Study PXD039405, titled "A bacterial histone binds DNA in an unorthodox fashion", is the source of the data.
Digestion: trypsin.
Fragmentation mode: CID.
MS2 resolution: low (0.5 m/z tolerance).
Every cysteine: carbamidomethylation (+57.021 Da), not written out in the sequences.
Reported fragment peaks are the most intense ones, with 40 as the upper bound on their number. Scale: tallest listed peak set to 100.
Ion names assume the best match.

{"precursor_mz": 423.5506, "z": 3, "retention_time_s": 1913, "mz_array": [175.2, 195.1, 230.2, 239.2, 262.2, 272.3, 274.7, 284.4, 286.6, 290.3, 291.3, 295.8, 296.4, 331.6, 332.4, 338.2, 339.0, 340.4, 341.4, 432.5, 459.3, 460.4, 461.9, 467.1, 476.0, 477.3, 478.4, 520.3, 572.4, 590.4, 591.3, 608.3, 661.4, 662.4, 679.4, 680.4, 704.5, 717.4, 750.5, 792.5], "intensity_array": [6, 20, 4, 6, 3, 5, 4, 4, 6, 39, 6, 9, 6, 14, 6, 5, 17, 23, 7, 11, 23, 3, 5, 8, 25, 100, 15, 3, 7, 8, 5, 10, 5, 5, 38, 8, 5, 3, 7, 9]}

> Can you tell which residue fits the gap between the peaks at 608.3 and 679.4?
The distance between the peaks is 71.1, which fits the residue mass of alanine (A), 71.0.

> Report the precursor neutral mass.
With 1.00728 as the proton mass, (m/z − 1.00728) × 3 = 1267.630 Da.

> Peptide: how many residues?
Length: 13 residues.

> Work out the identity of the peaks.
175.2 → y1
262.2 → y2
477.3 → y5
239.2 → y5^2
338.2 → b3
608.3 → b6
679.4 → b7
340.4 → b7^2
792.5 → b8
432.5 → b9^2
476.0 → b10^2
459.3 → y5-H2O
572.4 → y6-H2O
295.8 → y6^2 or b6-H2O^2
331.6 → y7^2 or b7-H2O^2
478.4 → y5 isotope
680.4 → b7 isotope

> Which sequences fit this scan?
AEHAAQALASGSR
ID confidence: 99%

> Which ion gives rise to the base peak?
m/z 477.3 represents y5, namely the last 5 residues (ASGSR), charge 1+.

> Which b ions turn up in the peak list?
b3, b6, b7, b8, b9 and b10.

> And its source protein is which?
Flagellin (B9G79_15400, A0A1Z3NBK6, Bdellovibrio bacteriovorus), residues 25 to 37; number of other genes with the same peptide: 1.